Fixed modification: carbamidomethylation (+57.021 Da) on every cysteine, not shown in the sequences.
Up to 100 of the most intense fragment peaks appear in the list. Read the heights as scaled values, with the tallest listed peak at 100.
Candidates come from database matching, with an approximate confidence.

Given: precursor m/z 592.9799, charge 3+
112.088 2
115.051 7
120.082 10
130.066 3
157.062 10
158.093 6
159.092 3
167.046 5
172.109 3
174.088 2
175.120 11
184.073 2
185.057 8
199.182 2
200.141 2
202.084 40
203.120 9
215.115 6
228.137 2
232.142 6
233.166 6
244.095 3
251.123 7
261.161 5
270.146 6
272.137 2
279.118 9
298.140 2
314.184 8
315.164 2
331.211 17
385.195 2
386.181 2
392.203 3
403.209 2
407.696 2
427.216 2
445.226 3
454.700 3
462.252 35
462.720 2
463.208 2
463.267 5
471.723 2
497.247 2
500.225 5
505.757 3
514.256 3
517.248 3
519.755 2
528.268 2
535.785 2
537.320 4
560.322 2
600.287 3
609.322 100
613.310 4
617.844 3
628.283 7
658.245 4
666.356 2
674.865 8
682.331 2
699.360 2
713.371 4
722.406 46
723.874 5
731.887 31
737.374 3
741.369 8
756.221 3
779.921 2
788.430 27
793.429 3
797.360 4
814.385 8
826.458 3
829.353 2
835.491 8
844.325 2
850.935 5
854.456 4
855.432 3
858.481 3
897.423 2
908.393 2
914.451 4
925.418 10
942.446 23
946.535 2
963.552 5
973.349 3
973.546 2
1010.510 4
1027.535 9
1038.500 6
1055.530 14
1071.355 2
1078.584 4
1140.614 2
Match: SNINNRDQIIFMVGR (confidence 99%)
Modified residues: none
Elemental formula: C75H125N25O23S
Share of listed intensity explained: 77%
Protein match: Serine/threonine-protein kinase B-raf (BRAF, P15056)
Order taken from the database: S1-N2
Fragment ions: 175.12 -> y1, 232.14 -> y2, 331.21 -> y3, 462.25 -> y4, 609.32 -> y5, 722.41 -> y6, 835.49 -> y7, 963.55 -> y8, 1078.58 -> y9, 617.84 -> y10++, 674.87 -> y11++, 731.89 -> y12++, 788.43 -> y13++, 202.08 -> b2, 315.16 -> b3, 699.36 -> b6, 814.39 -> b7, 407.70 -> b7++, 942.45 -> b8, 471.72 -> b8++, 1055.53 -> b9, 528.27 -> b9++, 158.09 -> y1-NH3, 215.12 -> y2-NH3, 314.18 -> y3-NH3, 445.23 -> y4-NH3, 666.36 -> y11-NH3++, 779.92 -> y13-NH3++, 184.07 -> b2-H2O, 185.06 -> b2-NH3, 298.14 -> b3-NH3, 682.33 -> b6-NH3, 797.36 -> b7-NH3, 925.42 -> b8-NH3, 462.72 -> b8-H2O++, 463.21 -> b8-NH3++, 1038.50 -> b9-NH3, 519.76 -> b9-NH3++, 174.09 -> a2, 914.45 -> a8, 1027.54 -> a9, 200.14 -> int(NI-CO), 228.14 -> int(NI), 233.17 -> int(IF-CO), 244.10 -> int(DQ), 251.12 -> int(FM-CO), 261.16 -> int(IF), 272.14 -> int(RD), 279.12 -> int(FM), 385.20 -> int(NNR), 386.18 -> int(NRD), 392.20 -> int(IFM), 500.23 -> int(NNRD), 112.09 -> imm(R-NH3), 120.08 -> imm(F)

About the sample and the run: Biological source: Homo sapiens. Peptide fragmentation: HCD.